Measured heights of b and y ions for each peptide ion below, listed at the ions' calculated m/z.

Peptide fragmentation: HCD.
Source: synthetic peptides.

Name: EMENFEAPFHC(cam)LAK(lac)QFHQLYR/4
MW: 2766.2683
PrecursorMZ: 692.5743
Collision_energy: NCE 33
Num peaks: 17
175.119 741 y1
261.090 402 b2
338.182 301 y2
358.696 354 y5++
432.230 304 y6++
451.266 472 y3
579.325 942 y4
596.317 277 y8++
631.836 365 y9++
688.378 407 y10++
716.384 999 y5
863.452 934 y6
958.983 95 y14++
991.511 815 y7
1191.627 394 y8
1262.664 408 y9
1375.748 217 y10

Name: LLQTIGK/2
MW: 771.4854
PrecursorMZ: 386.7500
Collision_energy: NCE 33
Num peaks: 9
147.113 314 y1
204.134 999 y2
227.175 152 b2
317.218 524 y3
355.234 26 b3
418.266 474 y4
456.282 43 b4
546.325 380 y5
659.409 369 y6

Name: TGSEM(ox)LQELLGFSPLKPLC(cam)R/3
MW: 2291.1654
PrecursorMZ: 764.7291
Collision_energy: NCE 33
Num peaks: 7
159.076 480 b2
175.119 999 y1
246.108 370 b3
635.271 262 b6
892.372 179 b8
1005.456 244 b9
1174.640 294 y10

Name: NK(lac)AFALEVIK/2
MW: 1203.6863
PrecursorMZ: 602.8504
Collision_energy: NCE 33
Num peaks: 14
147.113 300 y1
260.197 266 y2
315.166 975 b2
359.265 203 y3
386.203 331 b3
488.308 147 y4
533.272 62 b4
545.829 42 y9++
601.392 144 y5
604.309 35 b5
672.429 504 y6
819.497 607 y7
846.436 20 b7
890.535 999 y8

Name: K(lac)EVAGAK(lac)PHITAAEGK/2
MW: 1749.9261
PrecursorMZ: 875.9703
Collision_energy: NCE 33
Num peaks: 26
147.113 106 y1
204.134 229 y2
330.166 809 b2
333.177 93 y3
404.214 127 y4
429.234 593 b3
475.251 109 y5
500.271 93 b4
576.299 245 y6
626.338 36 y12++
628.330 60 b6
661.857 50 y13++
689.383 162 y7
711.391 109 y14++
826.442 129 y8
828.446 71 b7
923.495 999 y9
1062.558 47 b9
1123.611 208 y10
1194.648 106 y11
1251.669 510 y12
1322.706 425 y13
1347.727 39 b12
1418.764 42 b13
1421.775 241 y14
1547.806 47 b14

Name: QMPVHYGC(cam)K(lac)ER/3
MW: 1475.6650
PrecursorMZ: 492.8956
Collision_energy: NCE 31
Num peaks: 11
175.119 999 y1
260.106 147 b2
304.162 310 y2
361.169 35 y5++
407.189 285 b7++
456.228 109 b4
504.278 514 y3
587.263 19 b9++
674.810 44 y10++
721.330 520 y5
813.371 5 b7

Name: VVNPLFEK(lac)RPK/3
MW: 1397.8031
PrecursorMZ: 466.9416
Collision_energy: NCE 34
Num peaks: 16
147.113 183 y1
199.144 270 b2
244.166 79 y2
300.695 44 y4++
313.187 70 b3
400.267 55 y3
438.751 96 y6++
495.293 107 y7++
500.279 40 b8++
543.819 580 y8++
600.383 300 y4
600.840 136 y9++
729.425 391 y5
876.494 999 y6
989.578 411 y7
1086.631 142 y8

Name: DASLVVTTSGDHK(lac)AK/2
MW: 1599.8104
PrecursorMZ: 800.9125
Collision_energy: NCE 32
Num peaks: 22
147.113 200 y1
187.071 172 b2
218.150 84 y2
274.103 449 b3
387.187 582 b4
486.256 579 b5
508.754 111 y9++
555.325 190 y4
558.288 41 y10++
585.324 63 b6
592.283 14 b12++
607.822 30 y11++
707.880 16 y13++
727.373 284 y6
743.399 137 y14++
814.405 139 y7
915.453 309 y8
1016.501 838 y9
1115.569 999 y10
1214.638 396 y11
1327.722 75 y12
1383.675 18 b13

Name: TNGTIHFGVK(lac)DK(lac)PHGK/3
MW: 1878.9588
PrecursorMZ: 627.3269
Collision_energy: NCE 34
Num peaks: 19
147.113 770 y1
204.134 384 y2
216.098 652 b2
273.119 119 b3
341.193 245 y3
374.167 154 b4
438.246 999 y4
477.256 285 y7++
624.310 170 b6
638.362 566 y5
697.365 751 y11++
753.389 660 y6
753.907 195 y12++
771.378 510 b7
832.941 681 y14++
927.468 184 b9
953.505 684 y7
1109.595 758 y9
1256.663 608 y10

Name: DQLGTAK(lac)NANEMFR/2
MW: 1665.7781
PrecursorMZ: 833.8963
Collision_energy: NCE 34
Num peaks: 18
175.119 190 y1
244.093 999 b2
322.187 103 y2
357.177 90 b3
414.198 43 b4
453.228 81 y3
541.258 42 y8++
582.270 77 y4
586.283 13 b6
696.313 155 y5
767.350 201 y6
786.399 147 b7
881.393 543 y7
1081.510 564 y8
1152.547 524 y9
1253.594 259 y10
1310.616 878 y11
1423.700 247 y12

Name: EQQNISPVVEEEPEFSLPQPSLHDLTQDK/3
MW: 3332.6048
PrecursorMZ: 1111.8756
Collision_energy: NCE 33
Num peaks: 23
147.113 92 y1
258.108 168 b2
262.140 67 y2
386.167 142 b3
390.198 62 y3
491.246 104 y4
500.210 134 b4
577.296 74 y10++
604.330 133 y5
613.294 142 b5
689.852 107 y12++
700.326 90 b6
719.357 144 y6
856.416 282 y7
969.500 52 y8
976.492 76 y17++
1153.585 716 y10
1317.650 67 y23++
1361.166 50 y24++
1378.696 999 y12
1491.780 60 y13
1578.812 144 y14
1951.976 135 y17

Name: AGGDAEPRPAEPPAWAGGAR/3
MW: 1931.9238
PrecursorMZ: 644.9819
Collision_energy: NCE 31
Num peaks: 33
129.066 409 b2
175.119 668 y1
186.087 104 b3
301.114 169 b4
360.199 244 y4
372.151 49 b5
377.678 41 b8++
393.206 182 y8++
426.204 12 b9++
431.236 364 y5
441.733 856 y9++
501.194 50 b6
506.254 31 y10++
574.770 53 b12++
590.299 72 y12++
617.315 478 y6
623.297 100 b13++
688.353 280 y7
716.876 999 y14++
754.348 17 b8
781.397 204 y15++
785.405 425 y8
787.373 180 b16++
816.916 101 y16++
851.401 51 b9
874.429 173 y17++
882.458 339 y9
902.940 97 y18++
922.438 91 b10
931.451 362 y19++
1011.501 30 y10
1051.480 801 b11
1179.591 195 y12

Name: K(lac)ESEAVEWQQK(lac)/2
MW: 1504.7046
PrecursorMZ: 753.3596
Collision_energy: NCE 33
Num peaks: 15
219.134 28 y1
330.166 999 b2
417.198 451 b3
423.198 18 b7++
516.238 137 b8++
546.241 122 b4
617.278 210 b5
661.330 43 y4
716.346 122 b6
790.373 47 y5
845.389 67 b7
889.441 63 y6
960.479 99 y7
1159.527 65 b9
1176.553 78 y9